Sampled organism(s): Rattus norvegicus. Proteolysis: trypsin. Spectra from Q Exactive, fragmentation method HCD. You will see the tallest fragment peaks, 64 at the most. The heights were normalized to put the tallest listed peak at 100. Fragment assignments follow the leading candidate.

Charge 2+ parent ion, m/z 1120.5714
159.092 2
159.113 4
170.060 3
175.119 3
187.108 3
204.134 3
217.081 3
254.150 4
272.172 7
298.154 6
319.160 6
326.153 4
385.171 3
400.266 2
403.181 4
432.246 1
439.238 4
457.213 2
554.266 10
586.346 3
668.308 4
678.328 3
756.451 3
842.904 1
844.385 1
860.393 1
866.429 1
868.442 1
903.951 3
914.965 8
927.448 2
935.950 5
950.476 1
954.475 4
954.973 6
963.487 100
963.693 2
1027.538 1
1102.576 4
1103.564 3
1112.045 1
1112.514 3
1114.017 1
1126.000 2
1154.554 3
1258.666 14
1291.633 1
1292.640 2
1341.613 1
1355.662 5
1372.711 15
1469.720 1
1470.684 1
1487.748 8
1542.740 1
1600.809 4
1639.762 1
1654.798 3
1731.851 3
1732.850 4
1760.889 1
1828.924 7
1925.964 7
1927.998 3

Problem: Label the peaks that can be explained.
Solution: 159.092 -> imm. W, 175.119 -> y1, 272.172 -> y2, 298.154 -> b2-NH3, 326.153 -> internal PPM, 400.266 -> y3, 439.238 -> internal PPMI, 457.213 -> internal PMID, 554.266 -> internal PPMID, 586.346 -> y4, 668.308 -> internal PPMIDN, 756.451 -> y6, 866.429 -> y14++, 868.442 -> b7, 914.965 -> y15++, 954.475 -> y16-H2O++, 954.973 -> y16-NH3++, 963.487 -> y16++, 1027.538 -> y17++, 1112.045 -> p-NH3++, 1258.666 -> y10, 1372.711 -> y11, 1469.720 -> y12-H2O, 1487.748 -> y12, 1600.809 -> y13, 1654.798 -> b14, 1731.851 -> y14, 1732.850 -> y14 isotope, 1828.924 -> y15, 1925.964 -> y16

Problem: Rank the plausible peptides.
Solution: WKPPMIDNPNYQGIWKPR
Probability correct: 99%
Also possible: none found